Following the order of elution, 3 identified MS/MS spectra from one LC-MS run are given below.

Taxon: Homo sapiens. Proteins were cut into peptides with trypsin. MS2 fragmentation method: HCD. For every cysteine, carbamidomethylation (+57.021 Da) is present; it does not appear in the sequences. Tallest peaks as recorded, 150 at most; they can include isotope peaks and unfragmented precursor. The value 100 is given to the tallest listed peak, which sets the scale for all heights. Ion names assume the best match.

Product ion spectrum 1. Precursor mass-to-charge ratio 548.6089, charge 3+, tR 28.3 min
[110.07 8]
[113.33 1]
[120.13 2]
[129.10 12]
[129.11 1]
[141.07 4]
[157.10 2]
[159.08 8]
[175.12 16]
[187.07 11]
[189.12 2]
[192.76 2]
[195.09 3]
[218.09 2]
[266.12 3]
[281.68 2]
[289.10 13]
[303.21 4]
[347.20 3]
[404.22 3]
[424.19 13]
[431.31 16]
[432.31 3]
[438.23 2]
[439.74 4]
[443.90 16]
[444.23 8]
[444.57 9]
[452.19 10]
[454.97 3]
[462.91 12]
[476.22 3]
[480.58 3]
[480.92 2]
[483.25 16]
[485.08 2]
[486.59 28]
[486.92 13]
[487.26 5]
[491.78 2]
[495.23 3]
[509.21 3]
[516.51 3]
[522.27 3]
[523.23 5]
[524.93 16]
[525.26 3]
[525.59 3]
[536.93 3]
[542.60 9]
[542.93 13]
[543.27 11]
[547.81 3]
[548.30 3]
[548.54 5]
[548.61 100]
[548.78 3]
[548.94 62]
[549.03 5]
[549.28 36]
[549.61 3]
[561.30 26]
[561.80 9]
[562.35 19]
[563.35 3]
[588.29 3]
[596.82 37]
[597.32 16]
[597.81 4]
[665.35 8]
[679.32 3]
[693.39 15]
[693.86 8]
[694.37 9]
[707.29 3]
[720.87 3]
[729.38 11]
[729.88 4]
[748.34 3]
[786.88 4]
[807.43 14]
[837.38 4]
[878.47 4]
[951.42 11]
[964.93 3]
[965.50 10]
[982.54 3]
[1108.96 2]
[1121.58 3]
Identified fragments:
175.12 y1
303.21 y2
431.31 y3
562.35 y4
281.68 y4(2+)
693.39 y5
347.20 y5(2+)
807.43 y6
404.22 y6(2+)
878.47 y7
439.74 y7(2+)
965.50 y8
483.25 y8(2+)
1121.58 y10
561.30 y10(2+)
596.82 y11(2+)
665.35 y12(2+)
693.86 y13(2+)
462.91 y13(3+)
729.38 y14(2+)
486.59 y14(3+)
786.88 y15(2+)
524.93 y15(3+)
187.07 b2
452.19 b5
523.23 b6
679.32 b8
837.38 b10
951.42 b11
476.22 b11(2+)
720.87 y14-NH3(2+)
748.34 b9-H2O
159.08 a2
424.19 a5
495.23 a6
542.60 parent-H2O(3+)
542.93 parent-NH3(3+)
548.61 parent(3+)
129.10 GV-CO internal
157.10 GV internal
195.09 GH internal
266.12 AGH internal
110.07 imm(H)
432.31 y3+i
486.92 y14(3+)+i
487.26 y14(3+)+2i
525.26 y15(3+)+i
525.59 y15(3+)+2i
548.94 parent(3+)+i
549.28 parent(3+)+2i
561.80 y10(2+)+i
597.32 y11(2+)+i
597.81 y11(2+)+2i
729.88 y14(2+)+i
Potential peptides:
  ADAGHAGVSANMMKKR | very strong
From protein: Spindlin-1 (SPIN1, Q9Y657)
Taxon: Homo sapiens
Order taken from the database: G7-V8

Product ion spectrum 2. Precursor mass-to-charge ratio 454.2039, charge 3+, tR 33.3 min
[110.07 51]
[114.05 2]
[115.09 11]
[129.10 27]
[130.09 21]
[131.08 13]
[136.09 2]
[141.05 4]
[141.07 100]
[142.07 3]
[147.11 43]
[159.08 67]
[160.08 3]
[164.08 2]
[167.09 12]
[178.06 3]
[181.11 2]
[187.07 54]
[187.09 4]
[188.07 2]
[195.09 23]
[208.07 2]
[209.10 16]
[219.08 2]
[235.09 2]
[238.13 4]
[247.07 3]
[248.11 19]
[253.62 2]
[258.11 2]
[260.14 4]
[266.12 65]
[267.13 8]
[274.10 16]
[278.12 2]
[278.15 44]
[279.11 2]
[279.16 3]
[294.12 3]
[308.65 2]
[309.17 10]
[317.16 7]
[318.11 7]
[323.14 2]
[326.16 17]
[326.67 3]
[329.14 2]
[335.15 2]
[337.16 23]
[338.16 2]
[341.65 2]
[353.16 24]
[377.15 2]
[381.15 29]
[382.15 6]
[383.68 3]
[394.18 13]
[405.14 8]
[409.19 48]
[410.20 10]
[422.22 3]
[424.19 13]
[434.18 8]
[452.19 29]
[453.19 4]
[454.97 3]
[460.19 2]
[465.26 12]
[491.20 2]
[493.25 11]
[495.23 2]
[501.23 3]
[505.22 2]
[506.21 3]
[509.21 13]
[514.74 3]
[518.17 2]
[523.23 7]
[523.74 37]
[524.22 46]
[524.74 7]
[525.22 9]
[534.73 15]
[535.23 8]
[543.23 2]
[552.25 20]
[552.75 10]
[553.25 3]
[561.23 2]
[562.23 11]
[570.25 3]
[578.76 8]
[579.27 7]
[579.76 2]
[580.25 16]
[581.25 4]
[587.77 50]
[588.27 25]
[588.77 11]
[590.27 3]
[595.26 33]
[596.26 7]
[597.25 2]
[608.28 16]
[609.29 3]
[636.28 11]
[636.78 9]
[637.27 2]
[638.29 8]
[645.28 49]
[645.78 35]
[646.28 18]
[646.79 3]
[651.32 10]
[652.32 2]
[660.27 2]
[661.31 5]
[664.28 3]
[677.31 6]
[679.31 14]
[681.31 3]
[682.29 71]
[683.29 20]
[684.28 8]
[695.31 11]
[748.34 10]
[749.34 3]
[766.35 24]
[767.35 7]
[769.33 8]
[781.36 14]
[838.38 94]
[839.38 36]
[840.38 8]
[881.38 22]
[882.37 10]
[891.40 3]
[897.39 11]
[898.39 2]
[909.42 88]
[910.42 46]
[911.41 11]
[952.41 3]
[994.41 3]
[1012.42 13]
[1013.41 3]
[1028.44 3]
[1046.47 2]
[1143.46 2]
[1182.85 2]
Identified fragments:
147.11 y1
278.15 y2
409.19 y3
524.22 y4
595.26 y5
682.29 y6
341.65 y6(2+)
781.36 y7
838.38 y8
909.42 y9
1046.47 y10
523.74 y10(2+)
552.25 y11(2+)
587.77 y12(2+)
645.28 y13(2+)
187.07 b2
258.11 b3
452.19 b5
523.23 b6
580.25 b7
679.31 b8
766.35 b9
383.68 b9(2+)
952.41 b11
129.10 y1-H2O
130.09 y1-NH3
260.14 y2-H2O
506.21 y4-H2O
664.28 y6-H2O
891.40 y9-H2O
514.74 y10-H2O(2+)
578.76 y12-H2O(2+)
636.28 y13-H2O(2+)
434.18 b5-H2O
505.22 b6-H2O
661.31 b8-H2O
748.34 b9-H2O
159.08 a2
424.19 a5
495.23 a6
651.32 a8
167.09 GH-CO internal
181.11 HA-CO internal
195.09 GH internal
209.10 HA internal
219.08 N[Deamidated]M-CO internal
247.07 N[Deamidated]M internal
266.12 AGH internal
274.10 SAN[Deamidated] internal
318.11 AN[Deamidated]M internal
323.14 GHAG internal
337.16 AGHA internal
381.15 DAGH internal
405.14 SAN[Deamidated]M internal
110.07 imm(H)
160.08 a2+i
188.07 b2+i
267.13 AGH internal+i
279.16 y2+i
338.16 AGHA internal+i
382.15 DAGH internal+i
410.20 y3+i
453.19 b5+i
525.22 y4+i
552.75 y11(2+)+i
553.25 y11(2+)+2i
579.27 y12-H2O(2+)+i
579.76 y12-H2O(2+)+2i
581.25 b7+i
588.27 y12(2+)+i
588.77 y12(2+)+2i
596.26 y5+i
636.78 y13-H2O(2+)+i
637.27 y13-H2O(2+)+2i
645.78 y13(2+)+i
646.28 y13(2+)+2i
646.79 y13(2+)+3i
683.29 y6+i
749.34 b9-H2O+i
767.35 b9+i
839.38 y8+i
840.38 y8+2i
910.42 y9+i
Potential peptides:
  ADAGHAGVSAN[Deamidated]MMK | very strong
From protein: Spindlin-1 (SPIN1, Q9Y657)
Taxon: Homo sapiens
Order taken from the database: none

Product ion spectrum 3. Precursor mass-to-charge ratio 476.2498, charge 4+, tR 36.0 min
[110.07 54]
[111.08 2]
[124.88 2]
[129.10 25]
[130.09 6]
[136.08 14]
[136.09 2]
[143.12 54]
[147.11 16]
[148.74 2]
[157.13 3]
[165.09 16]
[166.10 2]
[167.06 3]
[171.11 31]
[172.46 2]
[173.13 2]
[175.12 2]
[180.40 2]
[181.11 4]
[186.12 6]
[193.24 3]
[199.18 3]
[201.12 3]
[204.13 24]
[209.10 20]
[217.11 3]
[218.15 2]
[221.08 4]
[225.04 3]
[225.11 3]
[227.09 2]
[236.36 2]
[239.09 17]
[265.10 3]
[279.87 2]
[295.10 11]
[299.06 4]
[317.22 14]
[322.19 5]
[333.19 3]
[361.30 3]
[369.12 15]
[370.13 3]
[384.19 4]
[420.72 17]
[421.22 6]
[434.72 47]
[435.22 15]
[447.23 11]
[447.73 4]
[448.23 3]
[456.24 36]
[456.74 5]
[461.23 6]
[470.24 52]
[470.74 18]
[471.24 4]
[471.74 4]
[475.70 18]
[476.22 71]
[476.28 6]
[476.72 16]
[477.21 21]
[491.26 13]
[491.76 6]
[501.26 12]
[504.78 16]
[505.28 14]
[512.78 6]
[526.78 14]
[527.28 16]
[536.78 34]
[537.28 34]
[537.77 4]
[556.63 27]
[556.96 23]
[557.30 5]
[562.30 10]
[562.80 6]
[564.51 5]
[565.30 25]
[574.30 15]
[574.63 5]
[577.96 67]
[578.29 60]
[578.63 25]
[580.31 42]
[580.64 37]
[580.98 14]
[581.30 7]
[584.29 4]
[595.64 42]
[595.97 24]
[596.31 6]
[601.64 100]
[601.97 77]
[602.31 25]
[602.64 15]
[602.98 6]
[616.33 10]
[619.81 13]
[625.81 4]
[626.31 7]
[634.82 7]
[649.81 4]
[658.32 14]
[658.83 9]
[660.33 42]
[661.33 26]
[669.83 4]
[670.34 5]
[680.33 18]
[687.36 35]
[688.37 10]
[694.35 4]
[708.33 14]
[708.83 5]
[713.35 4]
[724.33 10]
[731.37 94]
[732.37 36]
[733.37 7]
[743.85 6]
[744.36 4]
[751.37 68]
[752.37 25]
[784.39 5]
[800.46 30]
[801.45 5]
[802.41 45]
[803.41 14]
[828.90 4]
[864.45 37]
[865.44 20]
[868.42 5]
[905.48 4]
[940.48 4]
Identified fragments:
147.11 y1
204.13 y2
317.22 y3
565.30 y5
680.33 y6
751.37 y7
864.45 y8
501.26 y9(2+)
536.78 y10(2+)
694.35 y13(2+)
577.96 y16(3+)
601.64 y17(3+)
171.11 b2
129.10 y1-H2O
130.09 y1-NH3
186.12 y2-H2O
687.36 y7-CH4SO
800.46 y8-CH4SO
504.78 y10-CH4SO(2+)
143.12 a2
173.13 IS-CO internal
181.11 AH-CO internal
201.12 IS internal
209.10 AH internal
322.19 AHL internal
110.07 imm(H)
111.08 imm(H)+i
505.28 y10-CH4SO(2+)+i
537.28 y10(2+)+i
537.77 y10(2+)+2i
578.29 y16(3+)+i
578.63 y16(3+)+2i
601.97 y17(3+)+i
602.31 y17(3+)+2i
602.64 y17(3+)+3i
688.37 y7-CH4SO+i
752.37 y7+i
801.45 y8-CH4SO+i
865.44 y8+i
Potential peptides:
  VATSRISDAHLADTM[Oxidation]IGK | very strong
From protein: Spindlin-1 (SPIN1, Q9Y657)
Taxon: Homo sapiens
Order taken from the database: T3-R5, I6-D8, T14-M15